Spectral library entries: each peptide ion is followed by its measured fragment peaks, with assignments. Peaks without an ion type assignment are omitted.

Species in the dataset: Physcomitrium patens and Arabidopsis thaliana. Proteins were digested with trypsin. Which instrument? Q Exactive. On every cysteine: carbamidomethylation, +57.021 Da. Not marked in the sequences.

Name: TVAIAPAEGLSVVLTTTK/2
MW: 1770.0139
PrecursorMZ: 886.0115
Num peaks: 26
129.102 9 y1-H2O
130.087 5 y1-NH3
141.102 7 int(AP-CO)
157.133 12 int(AI-CO)
169.096 9 int(AP)
173.128 29 a2
185.129 17 int(AI)
201.123 38 b2
248.161 7 y2
254.150 13 b3-H2O
272.160 100 b3
298.140 10 int(PAE)
349.210 6 y3
357.250 11 a4
367.235 7 b4-H2O
385.244 27 b4
428.286 9 a5
438.273 27 b5-H2O
450.256 11 y4
456.282 11 b5
563.342 8 y5
658.371 18 y13++
693.884 6 y14++
1018.601 14 y10
1315.743 89 y13
1386.777 28 y14
Posterior probability: 0.99

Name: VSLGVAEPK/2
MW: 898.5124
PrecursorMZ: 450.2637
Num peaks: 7
147.113 16 y1
159.113 42 a2
187.107 26 b2
244.165 100 y2
600.331 52 y6
713.422 26 y7
800.450 36 y8
Posterior probability: 0.99